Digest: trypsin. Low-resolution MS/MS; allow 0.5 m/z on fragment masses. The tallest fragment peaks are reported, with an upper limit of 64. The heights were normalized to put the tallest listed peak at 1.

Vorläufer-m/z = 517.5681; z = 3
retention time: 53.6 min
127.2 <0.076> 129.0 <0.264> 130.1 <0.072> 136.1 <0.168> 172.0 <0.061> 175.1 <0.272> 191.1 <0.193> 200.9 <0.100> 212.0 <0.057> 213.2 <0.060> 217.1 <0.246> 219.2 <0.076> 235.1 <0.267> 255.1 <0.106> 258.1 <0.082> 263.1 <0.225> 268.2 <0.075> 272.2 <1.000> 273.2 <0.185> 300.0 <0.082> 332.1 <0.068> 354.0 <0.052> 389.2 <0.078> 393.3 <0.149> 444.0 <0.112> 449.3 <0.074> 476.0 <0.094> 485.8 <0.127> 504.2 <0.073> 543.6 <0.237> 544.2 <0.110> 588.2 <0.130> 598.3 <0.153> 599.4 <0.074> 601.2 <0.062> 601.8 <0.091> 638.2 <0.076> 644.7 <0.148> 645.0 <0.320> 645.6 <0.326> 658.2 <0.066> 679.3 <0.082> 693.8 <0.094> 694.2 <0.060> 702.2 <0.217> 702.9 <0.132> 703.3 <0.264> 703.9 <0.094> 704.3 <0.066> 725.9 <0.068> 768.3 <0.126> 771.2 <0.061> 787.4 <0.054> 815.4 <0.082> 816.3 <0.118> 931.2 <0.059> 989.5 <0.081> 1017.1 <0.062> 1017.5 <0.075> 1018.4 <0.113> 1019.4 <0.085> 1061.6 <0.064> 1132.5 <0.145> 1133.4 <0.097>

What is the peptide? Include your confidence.
* FDSDAETPRMEPR (0.99)

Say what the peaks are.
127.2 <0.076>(n/a) 129.0 <0.264>(n/a) 130.1 <0.072>(n/a) 136.1 <0.168>(n/a) 172.0 <0.061>(n/a) 175.1 <0.272>(y1) 191.1 <0.193>(n/a) 200.9 <0.100>(n/a) 212.0 <0.057>(n/a) 213.2 <0.060>(n/a) 217.1 <0.246>(n/a) 219.2 <0.076>(n/a) 235.1 <0.267>(a2) 255.1 <0.106>(y2-17) 258.1 <0.082>(n/a) 263.1 <0.225>(b2) 268.2 <0.075>(n/a) 272.2 <1.000>(y2) 273.2 <0.185>(n/a) 300.0 <0.082>(n/a) 332.1 <0.068>(b3-18) 354.0 <0.052>(n/a) 389.2 <0.078>(n/a) 393.3 <0.149>(y6^2) 444.0 <0.112>(y7^2) 449.3 <0.074>(n/a) 476.0 <0.094>(n/a) 485.8 <0.127>(n/a) 504.2 <0.073>(n/a) 543.6 <0.237>(y9^2) 544.2 <0.110>(n/a) 588.2 <0.130>(n/a) 598.3 <0.153>(n/a) 599.4 <0.074>(n/a) 601.2 <0.062>(n/a) 601.8 <0.091>(y10^2) 638.2 <0.076>(n/a) 644.7 <0.148>(n/a) 645.0 <0.320>(y11^2) 645.6 <0.326>(n/a) 658.2 <0.066>(n/a) 679.3 <0.082>(n/a) 693.8 <0.094>(n/a) 694.2 <0.060>(n/a) 702.2 <0.217>(y12^2) 702.9 <0.132>(n/a) 703.3 <0.264>(n/a) 703.9 <0.094>(n/a) 704.3 <0.066>(n/a) 725.9 <0.068>(n/a) 768.3 <0.126>(n/a) 771.2 <0.061>(n/a) 787.4 <0.054>(n/a) 815.4 <0.082>(n/a) 816.3 <0.118>(n/a) 931.2 <0.059>(n/a) 989.5 <0.081>(n/a) 1017.1 <0.062>(n/a) 1017.5 <0.075>(n/a) 1018.4 <0.113>(n/a) 1019.4 <0.085>(n/a) 1061.6 <0.064>(n/a) 1132.5 <0.145>(b10-18) 1133.4 <0.097>(b10-18 iso1)

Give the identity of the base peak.
The peak at m/z 272.2 belongs to y2, i.e. the last 2 residues (PR), charge 1+.

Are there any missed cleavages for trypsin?
The chain stayed uncut after R9, which makes 1.

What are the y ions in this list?
y1, y2, y6, y7, y9, y10, y11 and y12.